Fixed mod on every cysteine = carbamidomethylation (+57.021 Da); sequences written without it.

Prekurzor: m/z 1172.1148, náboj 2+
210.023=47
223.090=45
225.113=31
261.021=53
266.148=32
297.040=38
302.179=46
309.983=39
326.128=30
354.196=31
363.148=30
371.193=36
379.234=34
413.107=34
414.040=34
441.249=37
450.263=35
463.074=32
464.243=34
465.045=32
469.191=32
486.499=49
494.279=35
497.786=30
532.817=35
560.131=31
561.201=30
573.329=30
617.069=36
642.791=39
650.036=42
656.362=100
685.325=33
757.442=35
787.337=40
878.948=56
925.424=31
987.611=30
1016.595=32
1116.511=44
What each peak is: 685.325 [y5] | 878.948 [y16(2+)] | 656.362 [b7-18]
Suggested sequence: ITSIATSLGTAVISNQTFEYAR, low, 60%
Measured neutral mass: 2342.215 Da

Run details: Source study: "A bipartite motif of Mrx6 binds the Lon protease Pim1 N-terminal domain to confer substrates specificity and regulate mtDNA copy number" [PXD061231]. Species sampled: Saccharomyces cerevisiae. The study asks how the Pet20-domain protein Mrx6, with Pet20 and Mam33, regulates mitochondrial DNA copy number in budding yeast through the Lon protease Pim1. Mitochondrial proteomes and immunoprecipitates from wild-type and mutant strains were analysed by LC-MS/MS to find proteins stabilised when the Mrx6-Pim1 interaction is lost. Recorded for this sample: material: mitochondria. Enzymatic digestion was performed using trypsin. Measurements were performed with impact II as the instrument. Fragment peaks have been charge-reduced to 1+ wherever their charge could be determined.